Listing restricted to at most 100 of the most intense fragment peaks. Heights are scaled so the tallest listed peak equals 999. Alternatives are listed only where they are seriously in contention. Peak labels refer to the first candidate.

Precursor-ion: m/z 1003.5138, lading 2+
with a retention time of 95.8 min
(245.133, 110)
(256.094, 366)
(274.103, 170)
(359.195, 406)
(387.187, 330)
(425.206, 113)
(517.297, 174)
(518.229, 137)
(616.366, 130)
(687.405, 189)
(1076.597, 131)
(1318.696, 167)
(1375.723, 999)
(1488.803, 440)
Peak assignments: 517.297 y4 | 616.366 y5 | 687.405 y6 | 1076.597 y9 | 1318.696 y12 | 1375.723 y13 | 1488.803 y14 | 274.103 b3 | 387.187 b4 | 518.229 b5 | 256.094 b3-H2O | 359.195 a4 | 245.133 IM internal
Hits:
- GTDIMLGGNAEFLAVQELK | 99%
Backbone bonds with an ion: 9 of 18
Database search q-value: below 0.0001
Source protein: Protein translocase subunit SecA (secA, A0AAJ5V9M0)
Precursor neutral mass: 2005.013 Da

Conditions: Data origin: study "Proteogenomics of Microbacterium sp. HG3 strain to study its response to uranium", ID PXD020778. Sample origin: Microbacterium sp. enzyme=trypsin. Data were collected on Q Exactive HF.